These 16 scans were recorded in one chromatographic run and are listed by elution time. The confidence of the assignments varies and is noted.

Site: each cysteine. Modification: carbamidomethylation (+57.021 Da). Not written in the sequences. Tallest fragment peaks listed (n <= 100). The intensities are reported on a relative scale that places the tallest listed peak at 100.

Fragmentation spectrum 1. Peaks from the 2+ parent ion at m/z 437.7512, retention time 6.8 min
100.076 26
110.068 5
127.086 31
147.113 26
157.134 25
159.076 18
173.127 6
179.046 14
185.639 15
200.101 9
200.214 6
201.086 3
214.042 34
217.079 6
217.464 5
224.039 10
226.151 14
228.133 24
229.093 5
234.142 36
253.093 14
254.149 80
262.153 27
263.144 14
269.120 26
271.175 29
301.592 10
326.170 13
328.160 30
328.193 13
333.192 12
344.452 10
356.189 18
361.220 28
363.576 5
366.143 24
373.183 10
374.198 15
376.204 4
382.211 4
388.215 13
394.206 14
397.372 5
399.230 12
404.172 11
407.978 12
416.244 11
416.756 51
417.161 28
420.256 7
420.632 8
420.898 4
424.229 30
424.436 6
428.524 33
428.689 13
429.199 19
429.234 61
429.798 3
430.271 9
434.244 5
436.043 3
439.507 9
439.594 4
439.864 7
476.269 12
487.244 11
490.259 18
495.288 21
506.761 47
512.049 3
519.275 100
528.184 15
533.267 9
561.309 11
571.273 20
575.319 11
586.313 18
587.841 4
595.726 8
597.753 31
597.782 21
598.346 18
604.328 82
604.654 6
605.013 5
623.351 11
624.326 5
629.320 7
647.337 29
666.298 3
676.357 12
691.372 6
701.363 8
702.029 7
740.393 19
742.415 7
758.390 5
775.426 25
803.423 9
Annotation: 147.113 (y1) | 234.142 (y2) | 476.269 (y4) | 604.328 (y5) | 775.426 (y6) | 388.215 (y6 2+) | 271.175 (b2) | 399.230 (b3) | 586.313 (y5-H2O) | 758.390 (y6-NH3) | 254.149 (b2-NH3) | 382.211 (b3-NH3) | 495.288 (b4-NH3) | 623.351 (b5-H2O) | 624.326 (b5-NH3) | 356.189 (b6-NH3 2+) | 429.234 (p-NH3 2+)
Matches: {"VK(carb)QIESK": "90%"}
Mods: carbamylation on K2 | Backbone bonds with an ion: 5 of 6 | Organism: Homo sapiens

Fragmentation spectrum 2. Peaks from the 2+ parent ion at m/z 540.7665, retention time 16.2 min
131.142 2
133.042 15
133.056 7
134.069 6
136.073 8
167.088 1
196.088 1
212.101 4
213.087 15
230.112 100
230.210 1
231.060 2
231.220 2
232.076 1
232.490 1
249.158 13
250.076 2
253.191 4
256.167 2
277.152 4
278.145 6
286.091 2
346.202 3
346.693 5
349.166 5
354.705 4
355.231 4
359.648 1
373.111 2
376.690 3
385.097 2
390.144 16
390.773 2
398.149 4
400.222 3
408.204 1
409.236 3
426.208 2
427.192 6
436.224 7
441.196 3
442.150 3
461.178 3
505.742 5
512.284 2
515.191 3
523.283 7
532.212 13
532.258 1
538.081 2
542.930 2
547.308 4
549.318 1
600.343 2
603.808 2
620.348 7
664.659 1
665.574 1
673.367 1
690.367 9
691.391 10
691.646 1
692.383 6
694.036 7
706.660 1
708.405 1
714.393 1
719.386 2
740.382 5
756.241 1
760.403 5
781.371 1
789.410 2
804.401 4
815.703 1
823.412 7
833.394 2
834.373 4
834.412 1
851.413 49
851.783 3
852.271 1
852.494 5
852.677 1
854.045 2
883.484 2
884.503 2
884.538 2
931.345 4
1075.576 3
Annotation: 230.112 (y2) | 390.144 (y3) | 461.178 (y4) | 532.212 (y5) | 436.224 (b4) | 549.318 (b5) | 620.348 (b6) | 691.391 (b7) | 346.202 (b7 2+) | 851.413 (b8) | 426.208 (b8 2+) | 212.101 (y2-H2O) | 213.087 (y2-NH3) | 373.111 (y3-NH3) | 515.191 (y5-NH3) | 673.367 (b7-H2O) | 833.394 (b8-H2O) | 834.373 (b8-NH3) | 532.258 (p-NH3 2+) | 355.231 (internal-LQI) | 133.042 (imm(C(cam)))
Matches: {"GHLQIAACPN": "98%"}
Mods: only the fixed ones | Backbone bonds with an ion: 5 of 9 | Organism: Homo sapiens

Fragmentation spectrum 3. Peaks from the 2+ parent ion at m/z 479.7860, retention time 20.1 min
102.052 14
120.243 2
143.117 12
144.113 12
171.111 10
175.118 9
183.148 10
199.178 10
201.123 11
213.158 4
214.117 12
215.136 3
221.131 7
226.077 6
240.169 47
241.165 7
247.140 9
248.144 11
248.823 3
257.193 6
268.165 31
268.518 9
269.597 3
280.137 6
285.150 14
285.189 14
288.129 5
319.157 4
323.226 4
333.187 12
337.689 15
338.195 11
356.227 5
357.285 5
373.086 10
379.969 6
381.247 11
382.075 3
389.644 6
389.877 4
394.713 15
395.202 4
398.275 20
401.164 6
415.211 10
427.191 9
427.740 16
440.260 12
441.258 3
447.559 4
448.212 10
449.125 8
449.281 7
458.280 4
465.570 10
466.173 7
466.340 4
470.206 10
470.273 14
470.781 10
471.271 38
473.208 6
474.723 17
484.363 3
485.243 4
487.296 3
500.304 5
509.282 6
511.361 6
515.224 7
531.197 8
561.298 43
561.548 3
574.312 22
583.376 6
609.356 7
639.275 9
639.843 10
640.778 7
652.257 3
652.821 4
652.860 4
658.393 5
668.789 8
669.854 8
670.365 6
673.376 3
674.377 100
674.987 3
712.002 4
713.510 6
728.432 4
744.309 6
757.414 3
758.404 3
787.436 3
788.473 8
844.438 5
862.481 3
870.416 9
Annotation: 175.118 (y1) | 333.187 (y3) | 448.212 (y4) | 561.298 (y5) | 674.377 (y6) | 337.689 (y6 2+) | 285.189 (b2) | 398.275 (b3) | 511.361 (b4) | 268.165 (b2-NH3) | 381.247 (b3-NH3) | 609.356 (b5-NH3) | 144.113 (a1) | 257.193 (a2) | 470.781 (p-H2O 2+) | 471.271 (p-NH3 2+)
Matches: {"K(carb)LILDSAR": "85%"}
Mods: carbamylation on K1 | Backbone bonds with an ion: 5 of 7 | Organism: Homo sapiens

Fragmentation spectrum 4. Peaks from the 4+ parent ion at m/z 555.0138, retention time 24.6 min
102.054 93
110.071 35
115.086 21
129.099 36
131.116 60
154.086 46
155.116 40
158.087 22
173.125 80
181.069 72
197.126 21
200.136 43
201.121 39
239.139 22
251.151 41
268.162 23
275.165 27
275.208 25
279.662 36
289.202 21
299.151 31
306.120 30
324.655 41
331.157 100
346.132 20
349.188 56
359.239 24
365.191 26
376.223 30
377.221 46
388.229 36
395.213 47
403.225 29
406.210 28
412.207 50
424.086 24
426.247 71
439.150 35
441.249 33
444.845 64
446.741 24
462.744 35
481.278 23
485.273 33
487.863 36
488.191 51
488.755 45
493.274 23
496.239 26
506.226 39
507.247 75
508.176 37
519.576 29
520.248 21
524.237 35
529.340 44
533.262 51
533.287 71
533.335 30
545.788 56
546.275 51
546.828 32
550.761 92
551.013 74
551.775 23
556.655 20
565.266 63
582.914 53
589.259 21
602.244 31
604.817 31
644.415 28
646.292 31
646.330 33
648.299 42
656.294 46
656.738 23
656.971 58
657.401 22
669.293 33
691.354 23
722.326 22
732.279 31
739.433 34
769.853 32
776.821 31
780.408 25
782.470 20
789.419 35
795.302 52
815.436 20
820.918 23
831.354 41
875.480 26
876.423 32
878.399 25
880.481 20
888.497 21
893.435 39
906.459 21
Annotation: none made
Matches: not identified

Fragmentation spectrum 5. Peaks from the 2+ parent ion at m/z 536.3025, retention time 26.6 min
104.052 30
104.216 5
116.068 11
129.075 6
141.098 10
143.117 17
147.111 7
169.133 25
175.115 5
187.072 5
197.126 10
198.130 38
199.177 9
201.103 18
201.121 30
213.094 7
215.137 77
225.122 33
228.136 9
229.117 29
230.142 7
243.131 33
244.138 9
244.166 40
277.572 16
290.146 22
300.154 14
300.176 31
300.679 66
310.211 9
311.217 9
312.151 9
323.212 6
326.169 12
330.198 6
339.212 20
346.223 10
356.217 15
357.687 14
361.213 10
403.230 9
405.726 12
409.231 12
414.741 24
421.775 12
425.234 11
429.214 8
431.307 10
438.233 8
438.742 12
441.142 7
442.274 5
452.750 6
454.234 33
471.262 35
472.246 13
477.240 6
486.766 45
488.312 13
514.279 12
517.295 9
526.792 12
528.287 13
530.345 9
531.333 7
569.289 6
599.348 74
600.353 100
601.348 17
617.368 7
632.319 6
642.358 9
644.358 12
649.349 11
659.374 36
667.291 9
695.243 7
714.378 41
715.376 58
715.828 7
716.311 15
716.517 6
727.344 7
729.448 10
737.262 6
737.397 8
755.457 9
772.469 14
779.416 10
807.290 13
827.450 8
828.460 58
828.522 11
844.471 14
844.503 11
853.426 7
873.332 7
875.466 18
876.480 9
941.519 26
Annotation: none made
Matches: none found

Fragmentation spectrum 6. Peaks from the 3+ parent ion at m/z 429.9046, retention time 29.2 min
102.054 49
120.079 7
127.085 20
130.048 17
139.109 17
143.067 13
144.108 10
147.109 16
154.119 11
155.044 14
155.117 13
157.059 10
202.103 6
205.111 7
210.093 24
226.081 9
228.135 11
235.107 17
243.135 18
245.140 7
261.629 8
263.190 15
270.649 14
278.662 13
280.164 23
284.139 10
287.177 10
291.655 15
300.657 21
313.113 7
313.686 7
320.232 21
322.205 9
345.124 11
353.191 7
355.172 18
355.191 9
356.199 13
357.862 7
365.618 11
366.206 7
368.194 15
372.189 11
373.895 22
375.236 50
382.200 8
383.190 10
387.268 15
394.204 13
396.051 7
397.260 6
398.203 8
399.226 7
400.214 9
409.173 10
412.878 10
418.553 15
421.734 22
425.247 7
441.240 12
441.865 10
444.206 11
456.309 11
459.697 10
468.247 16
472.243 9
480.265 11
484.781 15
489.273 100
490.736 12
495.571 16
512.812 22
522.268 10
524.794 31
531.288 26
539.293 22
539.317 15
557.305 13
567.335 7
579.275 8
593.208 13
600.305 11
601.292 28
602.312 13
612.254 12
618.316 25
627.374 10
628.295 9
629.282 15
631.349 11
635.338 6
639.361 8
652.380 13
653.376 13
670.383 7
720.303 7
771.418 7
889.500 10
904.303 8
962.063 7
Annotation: 375.236 (y3) | 489.273 (y4) | 245.140 (y4 2+) | 618.316 (y5) | 366.206 (y6 2+) | 228.135 (b2) | 399.226 (b3) | 557.305 (b5) | 670.383 (b6) | 400.214 (b7 2+) | 472.243 (y4-NH3) | 600.305 (y5-H2O) | 601.292 (y5-NH3) | 300.657 (y5-H2O 2+) | 522.268 (y9-NH3 2+) | 382.200 (b3-NH3) | 539.293 (b5-H2O) | 652.380 (b6-H2O) | 444.206 (internal-SLEN) | 102.054 (imm(E))
Matches: {"NLK(carb)ASLENSLR": "20%", "(carb)-NLKASLENSLR": "10%"}
Positional isomers that this scan does not fully resolve.

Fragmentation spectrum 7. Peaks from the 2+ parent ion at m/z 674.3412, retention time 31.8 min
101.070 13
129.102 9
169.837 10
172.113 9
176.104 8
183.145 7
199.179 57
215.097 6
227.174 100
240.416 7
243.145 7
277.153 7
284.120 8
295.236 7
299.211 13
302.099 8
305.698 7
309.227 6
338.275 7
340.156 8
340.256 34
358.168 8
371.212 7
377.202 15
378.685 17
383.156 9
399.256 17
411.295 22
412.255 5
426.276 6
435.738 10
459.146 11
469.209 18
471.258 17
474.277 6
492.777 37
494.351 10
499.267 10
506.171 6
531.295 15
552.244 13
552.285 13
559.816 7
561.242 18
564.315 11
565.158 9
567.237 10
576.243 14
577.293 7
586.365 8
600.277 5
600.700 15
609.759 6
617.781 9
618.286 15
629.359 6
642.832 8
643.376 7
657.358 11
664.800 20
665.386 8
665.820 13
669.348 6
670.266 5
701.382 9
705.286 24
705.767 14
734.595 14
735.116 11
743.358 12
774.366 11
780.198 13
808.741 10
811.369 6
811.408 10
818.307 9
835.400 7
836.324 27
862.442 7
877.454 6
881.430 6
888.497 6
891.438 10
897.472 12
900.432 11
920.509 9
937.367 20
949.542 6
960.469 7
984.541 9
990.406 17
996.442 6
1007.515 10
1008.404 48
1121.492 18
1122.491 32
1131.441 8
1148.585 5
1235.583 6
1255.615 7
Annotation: 358.168 (y4) | 576.243 (y6) | 705.286 (y7) | 836.324 (y8) | 937.367 (y9) | 1008.404 (y10) | 1121.492 (y11) | 561.242 (y11 2+) | 617.781 (y12 2+) | 227.174 (b2) | 340.256 (b3) | 411.295 (b4) | 643.376 (b6) | 129.102 (y1-H2O) | 243.145 (y3-H2O) | 340.156 (y4-H2O) | 818.307 (y8-H2O) | 990.406 (y10-H2O) | 552.244 (y11-H2O 2+) | 199.179 (a2) | 665.820 (p-NH3 2+) | 399.256 (internal-LLAT)
Matches: {"LLLATMESMN(-nh3)GGK": "40%"}

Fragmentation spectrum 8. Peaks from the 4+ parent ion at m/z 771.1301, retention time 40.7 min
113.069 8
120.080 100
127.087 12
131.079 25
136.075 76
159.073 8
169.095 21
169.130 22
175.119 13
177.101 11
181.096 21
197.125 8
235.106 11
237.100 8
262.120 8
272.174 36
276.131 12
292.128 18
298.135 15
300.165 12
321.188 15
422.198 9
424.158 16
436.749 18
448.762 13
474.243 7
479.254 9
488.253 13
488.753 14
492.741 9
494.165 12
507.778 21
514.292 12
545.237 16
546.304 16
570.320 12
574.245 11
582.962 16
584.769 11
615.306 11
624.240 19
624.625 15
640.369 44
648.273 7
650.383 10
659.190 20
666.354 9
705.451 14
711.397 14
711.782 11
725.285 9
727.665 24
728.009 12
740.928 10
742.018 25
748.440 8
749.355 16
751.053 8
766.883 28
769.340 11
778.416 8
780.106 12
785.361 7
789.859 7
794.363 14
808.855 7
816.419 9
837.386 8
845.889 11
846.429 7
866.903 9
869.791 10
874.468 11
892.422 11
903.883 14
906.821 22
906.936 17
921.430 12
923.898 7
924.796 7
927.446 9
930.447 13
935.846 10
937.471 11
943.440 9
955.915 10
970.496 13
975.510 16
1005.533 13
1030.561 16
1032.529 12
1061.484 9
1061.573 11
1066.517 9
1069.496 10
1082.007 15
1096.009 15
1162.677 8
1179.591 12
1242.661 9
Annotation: 640.369 (y6) | 711.397 (y7) | 874.468 (y8) | 975.510 (y9) | 488.253 (y9 2+) | 1032.529 (y10) | 1179.591 (y11) | 292.128 (b2) | 545.237 (b13 3+) | 866.903 (b14 2+) | 479.254 (y9-H2O 2+) | 666.354 (y13-H2O 2+) | 808.855 (b13-NH3 2+) | 943.440 (b16-NH3 2+) | 1096.009 (b19-NH3 2+) | 424.158 (a3) | 766.883 (p-NH3 4+) | 120.080 (imm(F)) | 136.075 (imm(Y)) | 488.753 (y9 2+ M+1)
Matches: {"YQCVK(carb)LNDGHFMPVLGFGTYAPAEVPK": "35%"}

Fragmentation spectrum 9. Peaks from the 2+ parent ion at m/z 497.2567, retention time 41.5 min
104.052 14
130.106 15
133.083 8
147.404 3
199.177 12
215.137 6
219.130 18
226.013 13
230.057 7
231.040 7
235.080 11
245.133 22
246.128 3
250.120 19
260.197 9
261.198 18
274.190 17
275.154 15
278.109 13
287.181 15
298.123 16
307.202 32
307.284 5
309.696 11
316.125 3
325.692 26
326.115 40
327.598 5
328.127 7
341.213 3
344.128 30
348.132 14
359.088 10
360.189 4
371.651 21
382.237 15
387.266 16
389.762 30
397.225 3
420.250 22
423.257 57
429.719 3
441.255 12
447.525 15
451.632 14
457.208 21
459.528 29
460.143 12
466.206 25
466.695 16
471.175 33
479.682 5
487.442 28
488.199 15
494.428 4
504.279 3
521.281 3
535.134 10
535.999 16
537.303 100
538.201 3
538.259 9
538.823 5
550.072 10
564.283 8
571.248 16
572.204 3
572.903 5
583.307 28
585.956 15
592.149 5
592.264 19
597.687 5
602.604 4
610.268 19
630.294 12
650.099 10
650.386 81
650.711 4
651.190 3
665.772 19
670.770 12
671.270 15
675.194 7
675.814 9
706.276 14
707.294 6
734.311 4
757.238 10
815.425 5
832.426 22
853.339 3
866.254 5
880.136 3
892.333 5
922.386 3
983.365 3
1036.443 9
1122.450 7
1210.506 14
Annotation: none made
Matches: unassigned

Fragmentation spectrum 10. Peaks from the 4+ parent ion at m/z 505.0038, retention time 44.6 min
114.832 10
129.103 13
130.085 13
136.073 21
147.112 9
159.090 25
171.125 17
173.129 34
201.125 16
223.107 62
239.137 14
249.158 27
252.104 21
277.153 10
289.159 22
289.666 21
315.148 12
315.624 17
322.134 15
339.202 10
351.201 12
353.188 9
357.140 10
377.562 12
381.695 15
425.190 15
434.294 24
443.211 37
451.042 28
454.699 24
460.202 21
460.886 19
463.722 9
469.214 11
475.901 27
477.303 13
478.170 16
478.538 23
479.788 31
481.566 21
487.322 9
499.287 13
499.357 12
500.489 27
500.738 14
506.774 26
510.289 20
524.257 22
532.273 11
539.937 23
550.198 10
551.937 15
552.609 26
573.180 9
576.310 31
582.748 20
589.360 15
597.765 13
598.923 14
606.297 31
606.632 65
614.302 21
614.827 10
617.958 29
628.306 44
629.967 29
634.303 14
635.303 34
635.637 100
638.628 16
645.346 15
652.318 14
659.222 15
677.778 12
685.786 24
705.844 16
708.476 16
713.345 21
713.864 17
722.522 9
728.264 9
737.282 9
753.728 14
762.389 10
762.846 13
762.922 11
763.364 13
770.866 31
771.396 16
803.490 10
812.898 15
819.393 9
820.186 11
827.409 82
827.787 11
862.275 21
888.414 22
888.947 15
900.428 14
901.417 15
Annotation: none made
Matches: no confident match

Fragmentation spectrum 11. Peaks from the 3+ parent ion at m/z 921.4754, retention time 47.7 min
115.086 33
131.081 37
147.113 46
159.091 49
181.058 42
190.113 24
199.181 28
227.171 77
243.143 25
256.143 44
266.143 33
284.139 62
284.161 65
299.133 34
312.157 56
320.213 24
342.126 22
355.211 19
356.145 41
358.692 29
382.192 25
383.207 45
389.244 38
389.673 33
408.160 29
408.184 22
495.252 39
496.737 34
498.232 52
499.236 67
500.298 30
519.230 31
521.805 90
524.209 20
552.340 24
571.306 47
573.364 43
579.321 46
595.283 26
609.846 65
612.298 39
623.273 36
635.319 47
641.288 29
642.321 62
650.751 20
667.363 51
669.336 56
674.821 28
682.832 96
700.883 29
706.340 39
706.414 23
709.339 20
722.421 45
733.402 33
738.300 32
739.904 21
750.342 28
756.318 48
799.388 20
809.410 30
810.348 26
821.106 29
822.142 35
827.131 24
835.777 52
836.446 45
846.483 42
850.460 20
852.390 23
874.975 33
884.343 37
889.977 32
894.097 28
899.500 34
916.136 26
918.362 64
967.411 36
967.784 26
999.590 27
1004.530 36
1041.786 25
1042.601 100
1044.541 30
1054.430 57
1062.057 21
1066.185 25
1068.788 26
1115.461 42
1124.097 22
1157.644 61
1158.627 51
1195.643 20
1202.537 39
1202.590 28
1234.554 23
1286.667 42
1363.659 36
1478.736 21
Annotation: 147.113 (y1) | 389.244 (y3) | 573.364 (y5) | 733.402 (y6) | 846.483 (y7) | 1042.601 (y9) | 521.805 (y9 2+) | 1157.644 (y10) | 579.321 (y10 2+) | 1286.667 (y11) | 356.145 (b3) | 641.288 (b5) | 756.318 (b6) | 967.411 (b8) | 1054.430 (b9) | 1363.659 (b12) | 358.692 (y6-NH3 2+) | 635.319 (y11-NH3 2+) | 889.977 (y16-NH3 2+) | 1195.643 (y21-NH3 2+) | 524.209 (b4-H2O) | 623.273 (b5-H2O) | 738.300 (b6-H2O) | 284.161 (internal-SPV) | 299.133 (internal-PNS) | 342.126 (internal-EDP) | 383.207 (internal-PWV) | 495.252 (internal-PNSPV) | 498.232 (internal-PWVD) | 552.340 (internal-PVLLE) | 595.283 (internal-PWVDP) | 667.363 (internal-PVLLED) | 159.091 (imm(W))
Matches: {"EEPWVDPNSPVLLEDPVLCALAK(carb)K": "70%", "EEPWVDPNSPVLLEDPVLCALAKK(carb)": "15%"}
Positional isomers that this scan does not fully resolve.

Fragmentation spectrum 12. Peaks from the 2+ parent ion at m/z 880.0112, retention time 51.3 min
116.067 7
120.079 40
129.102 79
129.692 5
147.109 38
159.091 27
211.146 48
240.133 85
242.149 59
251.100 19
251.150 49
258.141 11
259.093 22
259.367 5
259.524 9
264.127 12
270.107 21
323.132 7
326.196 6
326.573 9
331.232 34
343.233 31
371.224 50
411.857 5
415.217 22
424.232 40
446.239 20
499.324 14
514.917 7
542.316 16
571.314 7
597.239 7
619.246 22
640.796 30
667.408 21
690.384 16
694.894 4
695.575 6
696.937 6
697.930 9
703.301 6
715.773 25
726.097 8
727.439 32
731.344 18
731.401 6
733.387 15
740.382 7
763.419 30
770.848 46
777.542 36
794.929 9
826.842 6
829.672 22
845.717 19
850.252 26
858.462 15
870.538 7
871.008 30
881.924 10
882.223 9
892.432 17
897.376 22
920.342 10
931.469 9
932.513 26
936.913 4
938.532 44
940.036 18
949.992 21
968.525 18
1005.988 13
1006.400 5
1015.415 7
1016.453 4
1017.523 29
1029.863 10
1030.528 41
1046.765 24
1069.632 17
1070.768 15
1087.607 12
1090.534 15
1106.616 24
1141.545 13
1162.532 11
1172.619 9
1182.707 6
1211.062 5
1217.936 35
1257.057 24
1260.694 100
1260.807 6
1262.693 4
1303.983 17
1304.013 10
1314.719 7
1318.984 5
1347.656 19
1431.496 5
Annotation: 147.109 (y1) | 331.232 (y3) | 690.384 (y6) | 1106.616 (y10) | 1260.694 (y12) | 694.894 (y13 2+) | 258.141 (b3) | 371.224 (b4) | 499.324 (b5) | 1069.632 (b11) | 1182.707 (b12) | 129.102 (y1-H2O) | 240.133 (b3-H2O) | 343.233 (a4) | 871.008 (p-H2O 2+) | 571.314 (internal-PGGFLV) | 120.079 (imm(F))
Matches: {"GSLLKPGGFLVIMDALK": "75%"}

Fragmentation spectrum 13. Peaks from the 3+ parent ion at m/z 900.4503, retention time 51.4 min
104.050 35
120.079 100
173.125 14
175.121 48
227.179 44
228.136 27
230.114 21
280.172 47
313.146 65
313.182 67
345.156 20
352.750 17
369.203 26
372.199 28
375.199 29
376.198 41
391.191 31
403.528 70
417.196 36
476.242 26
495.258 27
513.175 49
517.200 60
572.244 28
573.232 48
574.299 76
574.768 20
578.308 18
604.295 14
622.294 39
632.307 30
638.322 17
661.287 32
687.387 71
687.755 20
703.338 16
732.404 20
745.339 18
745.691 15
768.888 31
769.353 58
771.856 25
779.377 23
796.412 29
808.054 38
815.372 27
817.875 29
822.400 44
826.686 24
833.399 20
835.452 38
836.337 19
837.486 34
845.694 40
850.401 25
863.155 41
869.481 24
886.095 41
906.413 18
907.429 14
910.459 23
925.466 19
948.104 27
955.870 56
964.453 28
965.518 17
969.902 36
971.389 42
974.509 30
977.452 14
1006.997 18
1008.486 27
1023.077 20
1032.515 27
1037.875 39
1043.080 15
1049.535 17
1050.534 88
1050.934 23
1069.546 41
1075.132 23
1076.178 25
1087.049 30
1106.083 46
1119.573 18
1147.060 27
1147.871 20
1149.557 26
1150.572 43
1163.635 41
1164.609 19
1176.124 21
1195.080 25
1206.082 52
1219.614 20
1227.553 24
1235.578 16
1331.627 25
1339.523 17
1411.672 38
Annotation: 175.121 (y1) | 375.199 (y3) | 574.299 (y5) | 687.387 (y6) | 1049.535 (y9) | 925.466 (y15 2+) | 1150.572 (y19 2+) | 313.182 (b3) | 632.307 (b6) | 703.338 (b7) | 850.401 (b8) | 1149.557 (b10) | 769.353 (b13 2+) | 1006.997 (b17 2+) | 1032.515 (y9-NH3) | 833.399 (b8-NH3) | 104.050 (imm(M)) | 120.079 (imm(F))
Matches: {"IQASTMAFK(carb)QMEQISQFLQAAER": "80%"}

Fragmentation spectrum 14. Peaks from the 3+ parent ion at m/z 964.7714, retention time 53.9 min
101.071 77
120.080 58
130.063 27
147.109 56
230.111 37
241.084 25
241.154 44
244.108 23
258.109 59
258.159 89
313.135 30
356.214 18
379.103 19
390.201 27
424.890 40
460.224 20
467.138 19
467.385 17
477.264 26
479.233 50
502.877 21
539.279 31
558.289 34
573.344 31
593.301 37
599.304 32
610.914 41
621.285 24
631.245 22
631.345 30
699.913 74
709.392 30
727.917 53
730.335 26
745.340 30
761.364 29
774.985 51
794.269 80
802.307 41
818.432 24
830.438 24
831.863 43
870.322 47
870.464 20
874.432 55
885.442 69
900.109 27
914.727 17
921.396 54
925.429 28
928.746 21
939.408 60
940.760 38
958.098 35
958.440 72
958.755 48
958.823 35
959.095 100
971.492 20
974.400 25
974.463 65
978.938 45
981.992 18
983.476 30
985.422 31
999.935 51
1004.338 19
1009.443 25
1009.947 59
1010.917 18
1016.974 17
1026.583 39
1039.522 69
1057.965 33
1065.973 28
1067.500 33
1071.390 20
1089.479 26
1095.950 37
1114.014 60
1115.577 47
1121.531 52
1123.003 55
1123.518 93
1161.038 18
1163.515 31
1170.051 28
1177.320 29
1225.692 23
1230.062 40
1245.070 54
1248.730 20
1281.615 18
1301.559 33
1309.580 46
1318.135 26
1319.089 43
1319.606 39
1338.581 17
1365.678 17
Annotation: none made
Matches: none found

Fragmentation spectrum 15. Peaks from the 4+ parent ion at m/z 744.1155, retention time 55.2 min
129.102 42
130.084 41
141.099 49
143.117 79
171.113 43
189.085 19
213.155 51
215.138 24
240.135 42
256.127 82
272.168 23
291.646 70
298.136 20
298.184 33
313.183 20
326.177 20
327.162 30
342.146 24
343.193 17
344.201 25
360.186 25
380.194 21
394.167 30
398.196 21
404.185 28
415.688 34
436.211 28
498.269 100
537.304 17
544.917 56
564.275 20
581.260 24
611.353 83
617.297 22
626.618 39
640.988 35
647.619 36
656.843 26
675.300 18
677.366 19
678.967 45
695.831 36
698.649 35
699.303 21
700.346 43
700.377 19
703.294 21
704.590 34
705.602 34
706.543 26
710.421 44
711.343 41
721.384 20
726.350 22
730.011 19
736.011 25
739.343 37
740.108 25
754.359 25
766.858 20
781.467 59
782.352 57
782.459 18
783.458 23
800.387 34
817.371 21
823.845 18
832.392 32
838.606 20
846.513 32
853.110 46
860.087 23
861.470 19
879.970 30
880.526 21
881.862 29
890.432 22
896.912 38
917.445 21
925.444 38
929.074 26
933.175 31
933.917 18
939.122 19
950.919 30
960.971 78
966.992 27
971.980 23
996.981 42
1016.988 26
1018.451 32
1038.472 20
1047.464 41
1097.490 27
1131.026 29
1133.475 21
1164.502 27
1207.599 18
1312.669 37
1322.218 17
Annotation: 498.269 (y4) | 611.353 (y5) | 710.421 (y6) | 781.467 (y7) | 880.526 (y8) | 1312.669 (y12) | 656.843 (y12 2+) | 925.444 (y17 2+) | 960.971 (y18 2+) | 1131.026 (y22 2+) | 704.590 (y28 4+) | 256.127 (b3) | 327.162 (b4) | 398.196 (b5) | 129.102 (y1-H2O) | 130.084 (y1-NH3) | 380.194 (b5-H2O) | 240.135 (internal-PAA)
Matches: {"TGPAATTLPDGAAAESLVESSEVAVIGFFK with a calcium ion in place of two protons (+37.947 Da) (unlocalised)": "40%"}

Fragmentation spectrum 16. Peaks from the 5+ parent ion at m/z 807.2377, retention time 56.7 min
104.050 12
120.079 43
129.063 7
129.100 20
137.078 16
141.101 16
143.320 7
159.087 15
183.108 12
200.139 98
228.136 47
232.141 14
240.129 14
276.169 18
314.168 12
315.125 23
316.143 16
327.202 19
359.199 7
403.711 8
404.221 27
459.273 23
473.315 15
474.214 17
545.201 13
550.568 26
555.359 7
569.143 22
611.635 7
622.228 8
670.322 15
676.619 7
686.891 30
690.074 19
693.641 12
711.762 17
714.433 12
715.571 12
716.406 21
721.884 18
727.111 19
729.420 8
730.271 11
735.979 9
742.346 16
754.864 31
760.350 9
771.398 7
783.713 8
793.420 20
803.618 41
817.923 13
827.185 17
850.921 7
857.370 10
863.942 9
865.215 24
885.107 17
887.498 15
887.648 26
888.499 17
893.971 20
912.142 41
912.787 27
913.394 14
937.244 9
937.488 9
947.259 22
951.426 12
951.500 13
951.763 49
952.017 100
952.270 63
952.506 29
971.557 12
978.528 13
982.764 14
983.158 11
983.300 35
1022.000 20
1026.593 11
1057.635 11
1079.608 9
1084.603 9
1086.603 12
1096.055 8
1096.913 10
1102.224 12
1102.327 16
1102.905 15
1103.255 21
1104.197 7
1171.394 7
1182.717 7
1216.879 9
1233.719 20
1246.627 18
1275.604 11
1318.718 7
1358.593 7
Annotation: 232.141 (y2) | 555.359 (y5) | 729.420 (y7) | 1318.718 (y12) | 716.406 (y13 2+) | 1096.055 (y19 2+) | 912.142 (y24 3+) | 1102.224 (y30 3+) | 228.136 (b2) | 1084.603 (b11) | 200.139 (a2) | 104.050 (imm(M)) | 120.079 (imm(F))
Matches: {"NLGSLLKPGGFLVIMDALKSSYYMIGEQKFSSLPLGR isolated at M+2": "40%"}

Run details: The sample was obtained from Homo sapiens. Recorded for this sample: strain: HepaRG; material: differentiated HepaRG cells. The digesting enzyme was trypsin. These spectra were measured on 6550 iFunnel Q-TOF LC/MS.